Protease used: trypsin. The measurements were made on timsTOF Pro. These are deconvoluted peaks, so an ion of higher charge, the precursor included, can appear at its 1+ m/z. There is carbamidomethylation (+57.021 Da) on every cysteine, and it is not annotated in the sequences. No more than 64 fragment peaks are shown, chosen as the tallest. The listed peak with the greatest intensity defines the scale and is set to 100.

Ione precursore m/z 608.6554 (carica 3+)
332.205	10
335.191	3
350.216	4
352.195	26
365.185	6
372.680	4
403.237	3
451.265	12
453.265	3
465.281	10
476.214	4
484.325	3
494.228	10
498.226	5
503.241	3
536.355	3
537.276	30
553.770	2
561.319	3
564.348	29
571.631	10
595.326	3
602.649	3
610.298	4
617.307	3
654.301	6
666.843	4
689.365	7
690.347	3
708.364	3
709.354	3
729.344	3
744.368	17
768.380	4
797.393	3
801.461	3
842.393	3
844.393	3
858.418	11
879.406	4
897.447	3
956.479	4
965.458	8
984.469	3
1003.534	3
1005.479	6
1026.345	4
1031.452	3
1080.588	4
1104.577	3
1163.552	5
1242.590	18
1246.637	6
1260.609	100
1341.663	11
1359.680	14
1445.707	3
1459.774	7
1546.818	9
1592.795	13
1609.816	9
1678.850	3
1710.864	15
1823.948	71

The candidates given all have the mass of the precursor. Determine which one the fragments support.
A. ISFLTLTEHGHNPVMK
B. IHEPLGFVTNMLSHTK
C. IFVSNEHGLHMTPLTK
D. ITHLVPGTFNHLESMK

Select D (ITHLVPGTFNHLESMK).

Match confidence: confident, 99%
Identified fragments:
| m/z | ion |
|---|---|
| 1260.609 | y11 |
| 1823.948 | precursor |
| 537.276 | y14^3 |
| 564.348 | b5 |
| 352.195 | b3 |
| 1242.590 | y11-18 |
| 744.368 | y6 |
| 1710.864 | y15 |
| 1359.680 | y12 |
| 1592.795 | y14-17 |
| 451.265 | THLV internal |
| 858.418 | y7 |
| 1341.663 | y12-18 |
| 465.281 | b4 |
| 494.228 | y4 |
| 1609.816 | y14 |
| 1546.818 | b14 |
| 1459.774 | b13 |
| 365.185 | y3 |
| 1005.479 | y8 |
| 654.301 | PGTFNH internal |
| 1163.552 | y10 |
| 1080.588 | b10 |
| 350.216 | HLV internal |
| 476.214 | y4-18 |
| 503.241 | y8^2 |
| 536.355 | a5 |
| 801.461 | b8-18 |
| 602.649 | precursor-18^3 |
| 553.770 | y9^2 |